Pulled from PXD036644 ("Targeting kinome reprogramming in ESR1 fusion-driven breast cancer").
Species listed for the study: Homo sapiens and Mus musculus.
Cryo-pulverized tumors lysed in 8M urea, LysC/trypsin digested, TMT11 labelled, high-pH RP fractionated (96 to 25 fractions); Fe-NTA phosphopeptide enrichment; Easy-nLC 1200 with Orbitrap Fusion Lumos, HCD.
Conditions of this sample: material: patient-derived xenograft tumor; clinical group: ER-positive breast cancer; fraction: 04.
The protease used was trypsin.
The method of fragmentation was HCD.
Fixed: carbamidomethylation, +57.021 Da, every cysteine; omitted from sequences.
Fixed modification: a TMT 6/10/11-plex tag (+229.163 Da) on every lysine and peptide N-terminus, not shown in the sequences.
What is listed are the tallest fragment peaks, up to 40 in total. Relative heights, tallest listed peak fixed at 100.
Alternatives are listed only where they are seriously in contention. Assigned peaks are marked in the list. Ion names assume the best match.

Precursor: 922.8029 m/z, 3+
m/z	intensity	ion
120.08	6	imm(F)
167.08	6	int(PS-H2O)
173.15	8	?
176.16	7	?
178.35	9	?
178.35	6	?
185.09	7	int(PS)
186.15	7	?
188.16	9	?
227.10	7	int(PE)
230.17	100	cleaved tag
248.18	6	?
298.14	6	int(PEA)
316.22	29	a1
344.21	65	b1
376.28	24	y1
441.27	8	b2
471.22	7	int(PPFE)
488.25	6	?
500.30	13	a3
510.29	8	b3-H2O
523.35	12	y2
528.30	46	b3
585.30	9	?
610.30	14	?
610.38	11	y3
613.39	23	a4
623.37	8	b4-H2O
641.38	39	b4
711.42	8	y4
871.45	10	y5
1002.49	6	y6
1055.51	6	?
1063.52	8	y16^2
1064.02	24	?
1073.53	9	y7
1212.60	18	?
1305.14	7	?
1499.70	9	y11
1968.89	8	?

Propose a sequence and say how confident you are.
1) NPSLPPFERPEAEAMCTSFK: firm

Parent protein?
Albumin (Alb, P07724, Mus musculus), residues 133 to 152.

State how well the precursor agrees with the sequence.
Error in ppm: -1.9 (calculated m/z 922.8047).